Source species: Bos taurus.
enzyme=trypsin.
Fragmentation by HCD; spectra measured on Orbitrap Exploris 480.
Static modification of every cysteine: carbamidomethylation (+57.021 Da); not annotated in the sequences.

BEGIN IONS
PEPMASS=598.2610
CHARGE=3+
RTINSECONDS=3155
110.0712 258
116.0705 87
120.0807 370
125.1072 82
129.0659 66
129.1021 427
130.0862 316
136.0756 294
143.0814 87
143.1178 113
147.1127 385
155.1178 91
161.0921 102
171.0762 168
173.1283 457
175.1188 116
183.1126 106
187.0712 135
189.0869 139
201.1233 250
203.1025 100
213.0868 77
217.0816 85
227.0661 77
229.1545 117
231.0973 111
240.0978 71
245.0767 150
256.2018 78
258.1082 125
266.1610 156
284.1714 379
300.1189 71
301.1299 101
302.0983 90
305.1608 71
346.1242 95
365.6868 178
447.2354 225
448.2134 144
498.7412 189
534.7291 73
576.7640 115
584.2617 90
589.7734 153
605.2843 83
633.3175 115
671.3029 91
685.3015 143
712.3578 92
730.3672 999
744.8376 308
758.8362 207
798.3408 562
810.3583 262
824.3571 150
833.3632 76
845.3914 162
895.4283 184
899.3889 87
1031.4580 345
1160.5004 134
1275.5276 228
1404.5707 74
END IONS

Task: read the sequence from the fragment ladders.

A neutral mass of 1791.761 Da follows from the precursor at m/z 598.2610 with charge 3+.

From the C-terminus, the y series, with water plus one proton (19.018) as its origin:
y1 147.1127: +128.0949 = K
y2 284.1714: +137.0587 = H
y3 447.2354: +163.0640 = Y
y4 633.3175: +186.0821 = W
y5 730.3672: +97.0497 = P
y6 845.3914: +115.0242 = D
y? 1031.4580: +186.0666 = a gap that could be W, or A + D, or E + G
y? 1160.5004: +129.0424 = E
y? 1275.5276: +115.0272 = D
y? 1404.5707: +129.0431 = E
What is left from the last y ion to MH+: 388.20 = residues not identified by this step

Putting the steps together: [gap 388.20]EDE[gap 186.0666]DPWYHK. This is not a full sequence.

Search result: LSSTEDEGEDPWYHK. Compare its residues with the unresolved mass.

388.20 = LSST (calculated 388.196)
186.0666 = GE (calculated 186.064)
Peptide mass: 1791.759 Da (calculated).

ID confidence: very high
Identified fragments: y5 at 730.37; a2 at 173.13; y1-H2O at 129.10; y1 at 147.11; y2 at 284.17; y8 at 1031.46; y1-NH3 at 130.09; Imm-Y at 136.08; Imm-H at 110.07; b2 at 201.12; y10 at 1275.53; y3 at 447.24; y5^2 at 365.69; int ST-H2O at 171.08; y6 at 845.39; y2-H2O at 266.16; int ED at 245.08; int ST at 189.09; int EG at 187.07; y9 at 1160.50; y4 at 633.32; int TE at 231.10; b2-H2O at 183.11; int ST-CO at 161.09; int YH at 301.13; int TE-CO at 203.10; int TED at 346.12; int PWYH at 584.26; int DEG at 302.10; int ED-CO at 217.08; int ED-H2O at 227.07; int DP at 213.09; y11 at 1404.57